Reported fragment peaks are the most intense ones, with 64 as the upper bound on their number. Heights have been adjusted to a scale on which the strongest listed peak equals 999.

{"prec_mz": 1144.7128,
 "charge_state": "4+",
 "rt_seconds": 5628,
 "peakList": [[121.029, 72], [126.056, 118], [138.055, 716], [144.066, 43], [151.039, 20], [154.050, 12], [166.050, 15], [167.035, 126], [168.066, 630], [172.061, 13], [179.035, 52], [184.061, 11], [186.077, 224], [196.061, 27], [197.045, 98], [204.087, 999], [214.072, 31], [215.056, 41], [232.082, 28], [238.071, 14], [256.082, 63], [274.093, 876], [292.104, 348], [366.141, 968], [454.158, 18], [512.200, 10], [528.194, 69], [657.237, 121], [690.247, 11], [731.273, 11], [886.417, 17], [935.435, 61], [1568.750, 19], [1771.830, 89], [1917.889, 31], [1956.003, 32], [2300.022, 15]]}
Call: unknown
Measured neutral mass: 4574.822 Da

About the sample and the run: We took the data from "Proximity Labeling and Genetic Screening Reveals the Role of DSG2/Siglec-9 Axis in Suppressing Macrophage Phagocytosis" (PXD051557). Material from Homo sapiens was analysed. The sample: strain: A375 melanoma cell line; material: cells; extract: streptavidin enrichment of biotinylated proteins. Protease: trypsin. The instrument in this experiment was Q Exactive; ions were fragmented by HCD.